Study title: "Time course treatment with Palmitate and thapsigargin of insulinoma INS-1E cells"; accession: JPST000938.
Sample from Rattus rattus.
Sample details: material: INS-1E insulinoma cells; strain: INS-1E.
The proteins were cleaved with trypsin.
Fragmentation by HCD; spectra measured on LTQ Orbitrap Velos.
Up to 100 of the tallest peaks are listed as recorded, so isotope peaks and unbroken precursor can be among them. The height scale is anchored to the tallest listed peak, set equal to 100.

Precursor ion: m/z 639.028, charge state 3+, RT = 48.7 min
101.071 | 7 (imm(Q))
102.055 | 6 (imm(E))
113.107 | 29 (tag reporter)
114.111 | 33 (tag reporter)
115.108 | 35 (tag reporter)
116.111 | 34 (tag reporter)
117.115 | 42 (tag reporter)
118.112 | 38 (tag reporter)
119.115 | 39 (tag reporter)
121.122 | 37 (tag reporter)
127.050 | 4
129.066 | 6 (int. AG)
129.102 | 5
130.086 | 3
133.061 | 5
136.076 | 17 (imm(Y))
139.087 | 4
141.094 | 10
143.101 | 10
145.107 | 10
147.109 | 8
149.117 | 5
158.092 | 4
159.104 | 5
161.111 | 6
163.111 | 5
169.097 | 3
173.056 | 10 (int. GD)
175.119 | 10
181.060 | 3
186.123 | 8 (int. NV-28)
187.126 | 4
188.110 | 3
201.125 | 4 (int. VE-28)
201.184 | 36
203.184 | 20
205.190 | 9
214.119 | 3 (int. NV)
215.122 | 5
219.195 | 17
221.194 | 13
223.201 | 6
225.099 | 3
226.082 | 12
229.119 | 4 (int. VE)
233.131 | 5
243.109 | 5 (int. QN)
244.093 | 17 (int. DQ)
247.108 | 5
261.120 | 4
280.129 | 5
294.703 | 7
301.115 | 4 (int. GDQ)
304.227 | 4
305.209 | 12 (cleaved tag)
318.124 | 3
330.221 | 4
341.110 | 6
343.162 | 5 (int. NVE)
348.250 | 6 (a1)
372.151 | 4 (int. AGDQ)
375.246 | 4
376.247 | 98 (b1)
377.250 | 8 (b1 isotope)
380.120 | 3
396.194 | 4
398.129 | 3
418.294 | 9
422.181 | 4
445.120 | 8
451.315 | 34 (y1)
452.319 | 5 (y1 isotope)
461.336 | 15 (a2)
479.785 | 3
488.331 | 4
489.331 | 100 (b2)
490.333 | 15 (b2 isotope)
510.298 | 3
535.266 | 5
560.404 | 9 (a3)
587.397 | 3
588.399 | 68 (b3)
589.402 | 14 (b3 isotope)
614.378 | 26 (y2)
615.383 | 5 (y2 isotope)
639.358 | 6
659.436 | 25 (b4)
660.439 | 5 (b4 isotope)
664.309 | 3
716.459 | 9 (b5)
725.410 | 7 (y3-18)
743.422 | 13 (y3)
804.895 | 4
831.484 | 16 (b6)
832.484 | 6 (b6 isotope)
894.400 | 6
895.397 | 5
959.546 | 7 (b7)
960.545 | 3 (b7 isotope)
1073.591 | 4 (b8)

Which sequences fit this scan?
1. (+304.21)-AIVAGDQNVEYK(+304.21) (confident, 99%)

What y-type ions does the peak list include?
y1, y2 and y3.

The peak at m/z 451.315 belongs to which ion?
Ion y1 is the peak at m/z 451.315: the last residue (K), charge 1+.

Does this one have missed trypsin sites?
There are none.

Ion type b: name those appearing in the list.
b1, b2, b3, b4, b5, b6, b7 and b8.